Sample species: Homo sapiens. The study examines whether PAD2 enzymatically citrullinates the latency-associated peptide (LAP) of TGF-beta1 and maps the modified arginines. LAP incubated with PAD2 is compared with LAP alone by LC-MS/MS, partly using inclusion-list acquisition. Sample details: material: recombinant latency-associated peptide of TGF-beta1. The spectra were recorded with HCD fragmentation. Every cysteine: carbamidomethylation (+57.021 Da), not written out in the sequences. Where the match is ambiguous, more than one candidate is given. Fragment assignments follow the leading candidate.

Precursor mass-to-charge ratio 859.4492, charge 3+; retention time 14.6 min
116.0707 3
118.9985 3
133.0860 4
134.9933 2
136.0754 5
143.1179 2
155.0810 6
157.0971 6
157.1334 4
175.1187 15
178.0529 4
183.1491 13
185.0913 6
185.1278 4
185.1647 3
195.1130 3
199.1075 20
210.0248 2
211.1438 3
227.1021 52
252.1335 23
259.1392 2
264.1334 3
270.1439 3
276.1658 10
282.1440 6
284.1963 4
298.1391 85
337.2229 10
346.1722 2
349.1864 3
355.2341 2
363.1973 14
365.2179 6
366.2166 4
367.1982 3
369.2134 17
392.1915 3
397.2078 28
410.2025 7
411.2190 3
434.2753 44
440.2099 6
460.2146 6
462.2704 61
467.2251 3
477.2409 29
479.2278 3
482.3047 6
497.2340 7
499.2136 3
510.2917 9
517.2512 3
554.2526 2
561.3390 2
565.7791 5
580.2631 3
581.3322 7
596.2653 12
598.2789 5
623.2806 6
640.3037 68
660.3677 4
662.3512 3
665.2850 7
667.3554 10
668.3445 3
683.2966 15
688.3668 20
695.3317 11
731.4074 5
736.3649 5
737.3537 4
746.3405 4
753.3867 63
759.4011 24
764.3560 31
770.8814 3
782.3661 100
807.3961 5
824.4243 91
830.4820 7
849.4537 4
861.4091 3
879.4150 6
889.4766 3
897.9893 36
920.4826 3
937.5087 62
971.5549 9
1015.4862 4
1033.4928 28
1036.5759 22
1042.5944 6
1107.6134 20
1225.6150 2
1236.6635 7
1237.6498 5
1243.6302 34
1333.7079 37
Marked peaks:
136.0754	immonium Y
155.0810	internal-PG
157.0971	a2
157.1334	internal-LA-CO
175.1187	y1
183.1491	internal-PL-CO
185.0913	b2
185.1278	internal-LA
195.1130	internal-PP
199.1075	internal-PE-CO
211.1438	internal-PL
227.1021	internal-PE
252.1335	internal-PPG
259.1392	y2-NH3
264.1334	b3-H2O
276.1658	y2
282.1440	b3
284.1963	internal-AVL
298.1391	internal-PEA
346.1722	y3-NH3
349.1864	internal-PPGP
355.2341	internal-AVLA
363.1973	y3
365.2179	internal-PGPL
397.2078	internal-PEAV
410.2025	internal-PPSQ
460.2146	y4-NH3
462.2704	internal-PPGPL
467.2251	internal-PPSQG
477.2409	y4
479.2278	b5-H2O
497.2340	b5
499.2136	internal-PSQGE
510.2917	internal-PEAVL
554.2526	b6
581.3322	internal-PEAVLA
596.2653	internal-PPSQGE
598.2789	internal-PSQGEV
623.2806	y5-NH3
640.3037	y5
665.2850	b7-H2O
667.3554	y12^2
683.2966	b7
736.3649	y6-NH3
753.3867	y6
764.3560	b8-H2O
782.3661	b8
807.3961	y7-NH3
824.4243	y7
861.4091	b9-H2O
879.4150	b9
889.4766	y17-NH3^2
897.9893	y17^2
920.4826	y8-NH3
937.5087	y8
1015.4862	b11-H2O
1033.4928	b11
1036.5759	y9
1107.6134	y10
1225.6150	b13-H2O
1236.6635	y11
1243.6302	b13
1333.7079	y12
Possible peptides:
1. SPPSQGEVPPGPLPEAVLALYNSTR (95%)
Modifications: none
Chemical formula: C115H182N30O37
Calculated mass: 2575.3282 Da
Precursor error: -0.9 ppm
Share of listed intensity explained: 82%
Organism: Homo sapiens